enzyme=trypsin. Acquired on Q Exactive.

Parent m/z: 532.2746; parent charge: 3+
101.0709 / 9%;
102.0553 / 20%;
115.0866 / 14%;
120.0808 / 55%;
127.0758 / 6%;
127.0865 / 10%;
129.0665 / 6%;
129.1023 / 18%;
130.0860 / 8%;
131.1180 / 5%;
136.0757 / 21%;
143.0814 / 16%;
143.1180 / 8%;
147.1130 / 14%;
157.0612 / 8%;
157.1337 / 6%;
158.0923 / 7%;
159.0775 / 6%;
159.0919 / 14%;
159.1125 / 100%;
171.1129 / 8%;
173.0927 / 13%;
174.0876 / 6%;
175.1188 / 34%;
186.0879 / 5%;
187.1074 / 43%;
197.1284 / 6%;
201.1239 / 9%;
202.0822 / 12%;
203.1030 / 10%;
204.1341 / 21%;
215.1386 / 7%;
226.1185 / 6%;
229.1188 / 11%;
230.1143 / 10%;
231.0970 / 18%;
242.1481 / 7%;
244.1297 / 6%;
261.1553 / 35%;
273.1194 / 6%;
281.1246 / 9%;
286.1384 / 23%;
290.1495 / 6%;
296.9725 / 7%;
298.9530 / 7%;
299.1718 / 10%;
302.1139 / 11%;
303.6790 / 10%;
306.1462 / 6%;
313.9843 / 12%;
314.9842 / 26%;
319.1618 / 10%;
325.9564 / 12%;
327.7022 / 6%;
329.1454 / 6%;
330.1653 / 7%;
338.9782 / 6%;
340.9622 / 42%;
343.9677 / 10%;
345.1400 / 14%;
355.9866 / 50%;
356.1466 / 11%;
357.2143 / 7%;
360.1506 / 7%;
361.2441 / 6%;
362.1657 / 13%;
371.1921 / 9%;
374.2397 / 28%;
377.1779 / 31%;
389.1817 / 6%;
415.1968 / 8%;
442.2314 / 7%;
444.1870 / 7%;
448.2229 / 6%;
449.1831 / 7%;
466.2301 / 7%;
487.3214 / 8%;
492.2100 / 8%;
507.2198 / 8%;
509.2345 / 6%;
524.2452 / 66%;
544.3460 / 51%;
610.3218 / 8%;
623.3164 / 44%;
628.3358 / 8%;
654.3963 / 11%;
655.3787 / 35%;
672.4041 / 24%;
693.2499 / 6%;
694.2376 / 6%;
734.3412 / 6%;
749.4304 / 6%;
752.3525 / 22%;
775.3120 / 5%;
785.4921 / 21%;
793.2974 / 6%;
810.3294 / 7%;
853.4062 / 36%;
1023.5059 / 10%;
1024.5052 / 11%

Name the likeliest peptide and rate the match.
NSSDYSGVIQGLLGGK - confident, 99%

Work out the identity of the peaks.
544.3460: y6; 187.1074: y2-17; 261.1553: y3; 655.3787: y7-17; 374.2397: y4; 672.4041: y7; 136.0757: imm(Y); 785.4921: y8; 204.1341: y2; 129.1023: y1-18; 147.1130: y1; 202.0822: b2; 299.1718: internal IQG; 101.0709: imm(Q); 487.3214: y5; 130.0860: y1-17; 357.2143: y4-17; 810.3294: b8; 174.0876: a2; 244.1297: y3-17; 793.2974: b8-17; 694.2376: b7-17; 693.2499: b7-18

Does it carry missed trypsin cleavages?
There are none.

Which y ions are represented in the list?
y1, y2, y3, y4, y5, y6, y7 and y8.

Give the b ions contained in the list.
b2 and b8.

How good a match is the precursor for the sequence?
Calculated m/z: 532.2739; error: +1.3 ppm.